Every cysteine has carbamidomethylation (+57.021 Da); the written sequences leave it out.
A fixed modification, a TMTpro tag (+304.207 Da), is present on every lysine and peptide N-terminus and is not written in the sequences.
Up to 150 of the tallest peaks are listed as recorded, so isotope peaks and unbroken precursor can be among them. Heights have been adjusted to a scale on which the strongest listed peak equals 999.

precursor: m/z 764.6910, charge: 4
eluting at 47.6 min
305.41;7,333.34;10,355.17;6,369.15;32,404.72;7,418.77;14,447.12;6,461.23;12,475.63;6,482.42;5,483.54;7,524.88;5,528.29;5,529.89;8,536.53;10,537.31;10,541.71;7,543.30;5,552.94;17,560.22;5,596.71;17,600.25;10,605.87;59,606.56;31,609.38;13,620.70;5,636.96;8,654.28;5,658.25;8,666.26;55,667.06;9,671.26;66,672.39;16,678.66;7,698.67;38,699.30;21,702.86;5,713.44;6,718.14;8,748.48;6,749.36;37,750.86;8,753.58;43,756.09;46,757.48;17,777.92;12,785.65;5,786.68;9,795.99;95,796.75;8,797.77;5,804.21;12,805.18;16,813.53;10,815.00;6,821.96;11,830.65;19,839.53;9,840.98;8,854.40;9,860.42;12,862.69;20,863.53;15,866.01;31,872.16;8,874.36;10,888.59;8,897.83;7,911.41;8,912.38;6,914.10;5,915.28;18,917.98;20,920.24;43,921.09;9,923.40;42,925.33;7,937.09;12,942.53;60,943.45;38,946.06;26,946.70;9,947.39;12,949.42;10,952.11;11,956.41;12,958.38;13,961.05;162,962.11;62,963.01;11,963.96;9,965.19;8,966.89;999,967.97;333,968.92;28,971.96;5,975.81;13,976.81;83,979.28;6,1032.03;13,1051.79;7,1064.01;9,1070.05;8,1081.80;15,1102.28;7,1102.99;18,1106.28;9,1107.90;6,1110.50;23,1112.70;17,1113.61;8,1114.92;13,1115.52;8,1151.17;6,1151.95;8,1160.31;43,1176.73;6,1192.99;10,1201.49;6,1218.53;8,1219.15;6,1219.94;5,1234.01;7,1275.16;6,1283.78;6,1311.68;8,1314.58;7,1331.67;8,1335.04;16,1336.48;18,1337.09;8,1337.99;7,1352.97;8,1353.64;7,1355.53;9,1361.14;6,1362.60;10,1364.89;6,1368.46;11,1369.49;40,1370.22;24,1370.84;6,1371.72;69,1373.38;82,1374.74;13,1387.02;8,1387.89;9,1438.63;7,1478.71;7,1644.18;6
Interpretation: KVGTSEWQTVNNKPIQGTR (99%)
Modifications: only the fixed ones; Formula: C116[13C]21H226N32[15N]6O39; Error: -1.5 ppm; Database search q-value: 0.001; Protein match: Myomesin-3 (MYOM3, Q5VTT5); Organism: Homo sapiens
Fragment assignments: 369.15 b_1(2+); 605.87 b_6(2+); 666.26 y_9(2+); 671.26 y_6; 672.39 y_6+i; 795.99 b_13(3+); 866.01 b_15(3+); 920.24 b_11(2+); 923.40 y_13(2+); 961.05 b_18(3+); 976.81 b_12(2+) or b_4-18; 1110.50 y_17(2+); 1160.31 y_18(2+)

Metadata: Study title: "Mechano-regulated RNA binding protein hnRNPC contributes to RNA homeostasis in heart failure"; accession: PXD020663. Derived from Homo sapiens. The study asks how extracellular matrix remodelling in heart failure changes the RNA-binding protein hnRNPC, its localisation to the sarcomeric Z-disk, and alternative splicing. The proteomics part uses hnRNPC immunoprecipitation and TMT-labelled quantitative proteomics. Protease used: trypsin. Recorded with CID fragmentation (instrument: Orbitrap Fusion Lumos). Fragments were measured at unit resolution, so match them within 0.5 m/z.